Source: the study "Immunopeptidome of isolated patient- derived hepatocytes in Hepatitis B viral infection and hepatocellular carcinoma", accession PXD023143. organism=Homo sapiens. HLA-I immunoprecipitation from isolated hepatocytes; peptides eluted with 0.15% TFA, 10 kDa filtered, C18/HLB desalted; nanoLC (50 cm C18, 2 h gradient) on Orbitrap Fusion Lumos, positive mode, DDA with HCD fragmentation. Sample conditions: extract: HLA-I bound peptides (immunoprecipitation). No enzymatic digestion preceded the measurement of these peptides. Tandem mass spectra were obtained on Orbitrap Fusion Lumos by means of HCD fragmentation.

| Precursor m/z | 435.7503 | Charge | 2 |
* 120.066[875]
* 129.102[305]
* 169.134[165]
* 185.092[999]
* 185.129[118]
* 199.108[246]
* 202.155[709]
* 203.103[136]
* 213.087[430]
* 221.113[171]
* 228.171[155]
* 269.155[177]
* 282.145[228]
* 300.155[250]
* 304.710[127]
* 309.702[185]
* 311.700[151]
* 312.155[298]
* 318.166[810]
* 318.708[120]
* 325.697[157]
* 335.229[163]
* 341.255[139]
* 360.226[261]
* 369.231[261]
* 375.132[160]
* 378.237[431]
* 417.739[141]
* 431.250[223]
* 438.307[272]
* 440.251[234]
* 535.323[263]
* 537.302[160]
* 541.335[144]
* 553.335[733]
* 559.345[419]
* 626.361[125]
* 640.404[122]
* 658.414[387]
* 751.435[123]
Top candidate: DPVKLPTT [secure]
PTMs: none; Formula: C39H67N9O13; Monoisotopic mass: 869.4858 Da; Share of listed intensity explained: 72%; Cleavages seen: 7 of 7; Protein match: Amyloid-beta precursor protein (APP, P05067); Residues the ladder does not order: none
Ions assigned: {"y1": 120.066, "a2": 185.092, "int. PT": 199.108, "y2-18": 203.103, "b2": 213.087, "y2": 221.113, "int. VK": 228.171, "y3-18": 300.155, "b3": 312.155, "y3": 318.166, "b6(2+)": 325.697, "int. VKL": 341.255, "y7-18(2+)": 369.231, "y7(2+)": 378.237, "y4": 431.250, "int. PVKL": 438.307, "b4": 440.251, "b5-18": 535.323, "y5-18": 541.335, "b5": 553.335, "y5": 559.345, "y6-18": 640.404, "y6": 658.414, "b7": 751.435}